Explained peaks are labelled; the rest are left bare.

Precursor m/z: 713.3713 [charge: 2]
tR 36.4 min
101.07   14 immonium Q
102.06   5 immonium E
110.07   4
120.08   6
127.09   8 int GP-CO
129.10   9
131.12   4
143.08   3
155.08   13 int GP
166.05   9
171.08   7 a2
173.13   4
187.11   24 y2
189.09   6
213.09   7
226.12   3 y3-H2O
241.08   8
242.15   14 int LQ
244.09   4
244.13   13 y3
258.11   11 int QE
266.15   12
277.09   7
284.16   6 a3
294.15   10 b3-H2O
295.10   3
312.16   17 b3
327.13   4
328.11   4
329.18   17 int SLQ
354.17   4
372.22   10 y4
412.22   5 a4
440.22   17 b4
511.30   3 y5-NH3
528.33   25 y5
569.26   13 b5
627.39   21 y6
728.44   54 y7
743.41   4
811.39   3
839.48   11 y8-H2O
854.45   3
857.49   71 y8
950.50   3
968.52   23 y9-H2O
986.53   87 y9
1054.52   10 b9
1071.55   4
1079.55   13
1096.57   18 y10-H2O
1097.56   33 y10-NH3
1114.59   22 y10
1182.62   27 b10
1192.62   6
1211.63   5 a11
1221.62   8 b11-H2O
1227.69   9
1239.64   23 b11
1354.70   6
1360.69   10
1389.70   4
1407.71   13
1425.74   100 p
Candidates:
1. (pyro)-QSLQEETVRKGPA (confident, 99%)
Modifications: cyclisation to pyroglutamate on the N-terminus
Elemental formula: C60H100N18O22
Calculated mass: 1424.7260 Da
Precursor mass error: +1.5 ppm
Share of listed intensity explained: 81%
From protein: Collagen alpha-2(I) chain (COL1A2, P08123)
Position in protein: 23-35
Species: Homo sapiens
Neutral mass: 1424.728 Da
Stretches of unproven order: Q1-L3, P12-A13

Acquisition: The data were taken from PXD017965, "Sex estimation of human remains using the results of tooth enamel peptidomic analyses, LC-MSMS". Source species: Homo sapiens. Enzyme field: none; sample not digested. Run on Q Exactive.